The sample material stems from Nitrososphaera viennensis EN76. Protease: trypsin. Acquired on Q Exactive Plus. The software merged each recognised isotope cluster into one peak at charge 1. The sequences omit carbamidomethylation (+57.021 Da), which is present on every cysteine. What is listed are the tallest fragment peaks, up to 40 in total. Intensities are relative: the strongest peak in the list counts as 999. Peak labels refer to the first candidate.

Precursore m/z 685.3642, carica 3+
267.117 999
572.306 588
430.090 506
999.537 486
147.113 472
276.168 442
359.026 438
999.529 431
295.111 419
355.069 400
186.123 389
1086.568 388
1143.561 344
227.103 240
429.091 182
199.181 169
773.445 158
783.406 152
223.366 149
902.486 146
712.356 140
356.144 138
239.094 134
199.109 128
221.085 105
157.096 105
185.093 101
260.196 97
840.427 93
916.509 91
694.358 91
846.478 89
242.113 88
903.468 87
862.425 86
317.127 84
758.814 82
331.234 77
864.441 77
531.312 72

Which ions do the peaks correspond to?
147.113 = y1 | 260.196 = y2 | 331.234 = y3 | 531.312 = y5 | 773.445 = y7 | 902.486 = y8 | 999.537 = y9 | 1086.568 = y10 | 712.356 = b7 | 783.406 = b8 | 840.427 = b9 | 862.425 = b17 2+ | 242.113 = b3-H2O | 694.358 = b7-H2O | 356.144 = int. PEE

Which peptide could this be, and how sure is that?
GTTTHTLAGKSPEEIAEAIK (prob. 99%)

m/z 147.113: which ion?
The signal at m/z 147.113 corresponds to y1, namely the last residue (K), charge 1+.

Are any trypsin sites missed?
Cleavage did not occur after K10; the total is 1.

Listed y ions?
y1, y2, y3, y5, y7, y8, y9 and y10.